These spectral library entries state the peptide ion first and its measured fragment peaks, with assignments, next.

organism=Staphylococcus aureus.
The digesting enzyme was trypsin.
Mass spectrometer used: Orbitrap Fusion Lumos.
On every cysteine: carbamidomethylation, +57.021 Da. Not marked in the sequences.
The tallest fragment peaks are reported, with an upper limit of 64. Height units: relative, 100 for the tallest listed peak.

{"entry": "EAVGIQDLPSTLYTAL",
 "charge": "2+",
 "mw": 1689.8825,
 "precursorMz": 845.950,
 "data": {"120.081": 7, "132.101": [11, "y1"], "136.075": [67, "imm Y"], "145.097": 17, "173.092": [41, "a2"], "201.086": [27, "b2"], "203.139": [23, "y2"], "230.080": 11, "237.124": [10, "internal YT-CO"], "244.093": [11, "internal QD"], "247.107": [28, "internal YT-H2O"], "250.118": 16, "254.150": 9, "265.118": [13, "internal YT"], "268.129": [23, "internal PST-H2O"], "282.144": [17, "b3-H2O"], "286.140": [13, "internal PST"], "299.172": [7, "internal GIQ"], "300.155": [19, "b3"], "304.185": [9, "y3"], "318.146": 11, "339.166": [25, "b4-H2O"], "357.177": [38, "b4"], "360.191": 14, "381.213": 16, "399.225": [13, "internal LPST"], "414.199": [17, "internal GIQD"], "424.255": 15, "425.242": 13, "442.265": [18, "a5"], "452.252": [18, "b5-H2O"], "470.261": [21, "b5"], "472.275": 16, "486.218": 8, "513.268": 9, "527.280": 13, "528.269": 11, "534.290": 8, "562.290": [16, "internal PSTLY"], "598.320": [11, "b6"], "599.314": 8, "609.323": 10, "645.327": 35, "656.331": 8, "663.337": [13, "internal PSTLYT"], "695.335": [25, "b7-H2O"], "696.327": [9, "b7-NH3"], "698.370": 8, "713.345": [33, "b7"], "716.364": 12, "727.368": 10, "734.373": 10, "737.388": 8, "781.414": 11, "798.437": [12, "a8"], "808.419": [23, "b8-H2O"], "809.413": [8, "b8-NH3"], "826.432": [100, "b8"], "865.468": [11, "y8"], "992.518": [8, "b10-H2O"], "1075.544": 23, "1093.550": [40, "b11-H2O"], "1111.559": [38, "b11"], "1224.660": [14, "b12"]}}
Probability: 99%